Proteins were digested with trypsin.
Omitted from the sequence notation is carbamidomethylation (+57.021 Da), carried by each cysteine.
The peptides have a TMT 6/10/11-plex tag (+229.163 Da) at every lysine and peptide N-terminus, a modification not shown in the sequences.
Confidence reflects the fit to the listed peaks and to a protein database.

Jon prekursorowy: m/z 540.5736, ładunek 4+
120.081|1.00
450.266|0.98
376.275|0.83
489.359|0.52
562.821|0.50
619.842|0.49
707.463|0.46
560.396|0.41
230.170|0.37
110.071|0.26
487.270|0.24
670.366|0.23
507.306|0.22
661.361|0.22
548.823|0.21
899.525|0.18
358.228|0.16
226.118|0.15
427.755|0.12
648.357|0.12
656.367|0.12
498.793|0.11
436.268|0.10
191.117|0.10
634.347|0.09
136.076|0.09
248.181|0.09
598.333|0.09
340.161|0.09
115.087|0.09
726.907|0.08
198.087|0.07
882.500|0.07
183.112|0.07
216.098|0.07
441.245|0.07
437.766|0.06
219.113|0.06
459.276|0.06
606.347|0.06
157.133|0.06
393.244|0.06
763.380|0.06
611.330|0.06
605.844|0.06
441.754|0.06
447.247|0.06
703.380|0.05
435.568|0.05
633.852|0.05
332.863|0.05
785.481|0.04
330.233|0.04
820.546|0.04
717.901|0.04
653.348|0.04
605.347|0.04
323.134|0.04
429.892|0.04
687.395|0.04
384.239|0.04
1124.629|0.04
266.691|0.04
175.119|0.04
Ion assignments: y1 +K at 376.275, y2 +I at 489.359, y3 +A at 560.396, y4 +F at 707.463, y5 +L at 820.546, b5 at 785.481, b5 2+ at 393.244, b6 +N at 899.525, b6 2+ at 450.266, b7 2+ +P at 498.793, b8 +Q at 1124.629, b8 2+ at 562.821, b9 2+ +N at 619.842, b10 2+ +T at 670.366, b11 2+ +L at 726.907, b5-H2O 2+ at 384.239, b6-NH3 at 882.500, b6-NH3 2+ at 441.754, b9-NH3 2+ at 611.330, b10-H2O 2+ at 661.361, b11-H2O 2+ at 717.901, internal FA-CO at 191.117, internal TN-H2O at 198.087, internal TN at 216.098, internal FA at 219.113, internal PQ at 226.118, internal NPQ at 340.161, F immonium at 120.081, intact tag at 230.170
Match: RQAVTNPQNTLFAIK
Confidence: 99%
Modifications: only the fixed ones; Chemical formula: C91[13C]8H165N25[15N]2O26; Calculated monoisotopic mass: 2158.2628 Da; Precursor mass error: +1.1 ppm; Matched intensity: 71%; Backbone bonds with an ion: 10 of 14; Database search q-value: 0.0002; Order not shown by the fragments: R1-T5